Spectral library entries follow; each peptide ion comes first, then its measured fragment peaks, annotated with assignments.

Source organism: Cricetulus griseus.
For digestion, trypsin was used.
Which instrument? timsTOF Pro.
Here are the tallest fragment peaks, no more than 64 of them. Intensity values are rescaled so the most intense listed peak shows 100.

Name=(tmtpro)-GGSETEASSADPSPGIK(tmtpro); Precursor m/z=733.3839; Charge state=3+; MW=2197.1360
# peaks
253.24  100.0
255.25  96.8
261.27  92.2
263.28  81.2
267.29  78.0
257.26  73.0
718.47  54.4 <y4>
902.56  26.0 <y6>
621.42  25.6 <y3>
736.38  24.5 <b5>
157.09  22.3
451.32  21.7 <y1>
865.41  19.2 <b6>
1466.74  18.7
847.42  18.1
805.51  17.5 <y5>
936.46  17.0 <b7>
635.33  15.9 <b4>
359.73  13.8
185.09  11.8
147.09  11.7
564.40  11.6 <y2>
155.08  10.7
506.29  10.3 <b3>
167.08  9.9
1296.57  9.8 <b11>
718.37  9.2 <b5-H2O>
918.45  8.9 <b7-H2O>
203.10  8.9
1023.49  6.7 <b8>
735.41  6.6
339.14  5.4
285.22  5.0
908.47  4.7 <a7>
317.15  4.6
277.12  4.5
283.16  4.4
349.15  4.1
702.40  3.7
173.15  3.6
279.13  3.5
229.12  3.5
171.07  3.4
373.15  3.3
150.09  3.3
423.24  3.1
179.11  3.1
359.20  3.1
535.30  3.0
864.42  2.8
419.27  2.8
708.38  2.8 <a5>
300.12  2.7 <internal-DPS>
829.41  2.7
489.30  2.6
631.37  2.6
938.46  2.6
717.47  2.5
2036.05  2.5
1423.81  2.5
403.26  2.4 <y5++>
228.10  2.3
377.16  2.3
196.06  2.3
//
Match confidence: 0.99